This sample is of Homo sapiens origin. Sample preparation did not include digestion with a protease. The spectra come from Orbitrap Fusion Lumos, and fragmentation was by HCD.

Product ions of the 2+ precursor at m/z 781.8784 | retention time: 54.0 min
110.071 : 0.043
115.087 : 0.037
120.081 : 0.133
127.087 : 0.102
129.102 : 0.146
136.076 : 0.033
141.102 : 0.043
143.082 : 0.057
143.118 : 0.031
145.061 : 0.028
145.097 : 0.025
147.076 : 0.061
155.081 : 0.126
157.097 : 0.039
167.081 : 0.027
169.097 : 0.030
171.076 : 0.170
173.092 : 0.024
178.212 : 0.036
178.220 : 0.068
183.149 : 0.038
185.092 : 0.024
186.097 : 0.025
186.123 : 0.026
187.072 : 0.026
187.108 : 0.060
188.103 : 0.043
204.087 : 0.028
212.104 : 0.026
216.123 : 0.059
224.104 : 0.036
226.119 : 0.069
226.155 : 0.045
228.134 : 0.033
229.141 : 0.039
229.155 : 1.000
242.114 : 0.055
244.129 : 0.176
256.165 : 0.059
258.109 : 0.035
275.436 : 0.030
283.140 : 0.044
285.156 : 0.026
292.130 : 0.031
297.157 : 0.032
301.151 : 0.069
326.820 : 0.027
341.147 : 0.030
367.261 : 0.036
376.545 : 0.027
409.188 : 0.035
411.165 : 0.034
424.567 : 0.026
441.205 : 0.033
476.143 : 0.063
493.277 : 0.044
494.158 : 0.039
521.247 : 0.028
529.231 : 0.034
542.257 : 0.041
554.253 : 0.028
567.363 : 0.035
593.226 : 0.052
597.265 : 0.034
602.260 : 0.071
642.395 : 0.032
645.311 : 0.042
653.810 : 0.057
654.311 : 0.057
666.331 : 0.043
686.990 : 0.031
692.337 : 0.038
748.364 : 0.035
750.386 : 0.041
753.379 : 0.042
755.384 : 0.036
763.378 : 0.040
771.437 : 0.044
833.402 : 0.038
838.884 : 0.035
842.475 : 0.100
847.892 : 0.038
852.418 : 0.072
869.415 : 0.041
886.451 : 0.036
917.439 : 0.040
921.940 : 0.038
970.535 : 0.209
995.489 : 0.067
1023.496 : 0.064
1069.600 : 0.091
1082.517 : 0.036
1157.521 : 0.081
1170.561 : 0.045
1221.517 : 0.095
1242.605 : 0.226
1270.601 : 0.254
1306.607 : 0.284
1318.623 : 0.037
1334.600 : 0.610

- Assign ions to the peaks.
  y2 +PI	229.155
y6	642.395
y7 +E	771.437
y8 +A	842.475
y9 +Q	970.535
y10 +V	1069.600
y12^2 +DM[+15.9949]	666.331
b2 +SG	145.061
b5 +SDM[+15.9949]	494.158
b6 +V	593.226
b12	1221.517
b13 +I	1334.600
b5-H2O	476.143
b12-CH4SO	1157.521
b12-H2O^2	602.260
b13-CH4SO	1270.601
a13	1306.607

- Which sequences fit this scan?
  - SGSDM[+15.9949]VQAERSGIPI - firm, 99%